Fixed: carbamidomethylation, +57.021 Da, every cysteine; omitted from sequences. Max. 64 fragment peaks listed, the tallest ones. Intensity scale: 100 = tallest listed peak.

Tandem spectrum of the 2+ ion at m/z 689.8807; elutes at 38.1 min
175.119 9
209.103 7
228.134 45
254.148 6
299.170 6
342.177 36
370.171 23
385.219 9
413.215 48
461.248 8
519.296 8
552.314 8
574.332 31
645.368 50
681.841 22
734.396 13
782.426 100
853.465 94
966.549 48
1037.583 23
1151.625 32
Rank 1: (+27.99)-AKNALAHALQSAR, toss-up; AK(+27.99)NALAHALQSAR, toss-up
The peaks do not settle the modification site.
Measured neutral mass: 1377.747 Da
Assigned peaks, taking the likeliest candidate:
782.43 → y7
853.47 → y8
645.37 → y6
966.55 → y9
413.22 → b4
228.13 → b2
342.18 → b3
1151.63 → y11
574.33 → y5
1037.58 → y10
734.40 → b7
175.12 → y1
385.22 → a4
461.25 → y4
519.30 → y10^2
209.10 → int(AH)
299.17 → b6^2

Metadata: The sample comes from Mus musculus. Sample conditions: material: soleus muscle fiber sarcoplasm, laser-microdissected; extract: tryptic digest. Cleaved with trypsin. For these measurements the instrument was Q Exactive.